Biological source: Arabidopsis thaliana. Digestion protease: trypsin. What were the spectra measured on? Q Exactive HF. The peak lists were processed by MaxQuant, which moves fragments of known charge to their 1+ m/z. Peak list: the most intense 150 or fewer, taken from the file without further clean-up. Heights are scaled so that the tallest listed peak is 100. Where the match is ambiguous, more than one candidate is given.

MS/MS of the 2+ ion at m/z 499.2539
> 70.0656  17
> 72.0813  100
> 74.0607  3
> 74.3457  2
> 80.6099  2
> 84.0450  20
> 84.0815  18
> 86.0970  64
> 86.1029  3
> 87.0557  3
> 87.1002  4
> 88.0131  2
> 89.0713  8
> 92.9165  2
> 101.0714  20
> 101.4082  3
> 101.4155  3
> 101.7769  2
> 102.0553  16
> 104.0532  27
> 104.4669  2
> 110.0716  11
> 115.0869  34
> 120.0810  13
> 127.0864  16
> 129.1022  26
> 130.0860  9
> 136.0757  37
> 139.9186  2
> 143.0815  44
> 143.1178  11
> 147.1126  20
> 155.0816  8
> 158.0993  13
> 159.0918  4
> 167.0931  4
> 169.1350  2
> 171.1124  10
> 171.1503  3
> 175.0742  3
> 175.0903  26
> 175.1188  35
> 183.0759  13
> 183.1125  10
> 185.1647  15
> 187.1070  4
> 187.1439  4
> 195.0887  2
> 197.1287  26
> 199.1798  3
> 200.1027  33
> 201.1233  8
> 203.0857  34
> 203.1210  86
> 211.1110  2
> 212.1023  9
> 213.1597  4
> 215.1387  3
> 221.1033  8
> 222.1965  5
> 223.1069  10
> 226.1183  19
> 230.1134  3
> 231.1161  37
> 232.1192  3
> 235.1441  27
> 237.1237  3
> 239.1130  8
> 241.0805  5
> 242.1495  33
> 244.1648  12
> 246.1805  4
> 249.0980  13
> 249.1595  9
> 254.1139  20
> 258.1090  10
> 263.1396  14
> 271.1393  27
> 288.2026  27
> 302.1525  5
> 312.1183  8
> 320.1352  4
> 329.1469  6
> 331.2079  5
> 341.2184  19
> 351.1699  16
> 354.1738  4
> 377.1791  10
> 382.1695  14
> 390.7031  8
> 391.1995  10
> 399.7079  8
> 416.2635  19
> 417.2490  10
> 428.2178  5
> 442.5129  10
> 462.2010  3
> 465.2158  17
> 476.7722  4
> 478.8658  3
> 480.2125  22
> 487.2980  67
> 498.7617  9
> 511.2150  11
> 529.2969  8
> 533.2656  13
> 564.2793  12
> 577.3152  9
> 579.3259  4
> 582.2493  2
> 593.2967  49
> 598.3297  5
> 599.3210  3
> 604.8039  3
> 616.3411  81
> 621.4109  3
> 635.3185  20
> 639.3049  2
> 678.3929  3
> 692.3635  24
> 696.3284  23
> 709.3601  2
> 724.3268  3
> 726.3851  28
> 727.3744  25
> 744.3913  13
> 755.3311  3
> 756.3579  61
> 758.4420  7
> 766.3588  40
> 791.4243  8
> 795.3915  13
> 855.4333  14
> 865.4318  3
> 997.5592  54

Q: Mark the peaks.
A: y1 175.1188 | y2 288.2026 | y3 416.2635 | y4 487.2980 | y5 616.3411 | y6 744.3913 | b2 183.0759 | b3 254.1139 | b4 382.1695 | b5 511.2150 | b6 582.2493 | y5-H2O 598.3297 | y5-NH3 599.3210 | y6-H2O 726.3851 | y6-NH3 727.3744 | y7-NH3 2+ 399.7079 | a1 84.0450 | a2 155.0816 | a3 226.1183 | a4 354.1738 | int. AAQ 271.1393 | int. AQE 329.1469 | L/I immonium 86.0970 | Q immonium 101.0714 | E immonium 102.0553 | L/I immonium M+1 87.1002

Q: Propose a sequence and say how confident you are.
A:
* (pyro)-QAAQEAQIR, good
Further peaks fit a co-eluting peptide: AAVYLEM(ox)GK (2+, m/z 499.25): b2 143.0815 | y1 147.1126 | b3 242.1495 | y3 351.1699 | y4 480.2125 | y5 593.2967 | y6 756.3579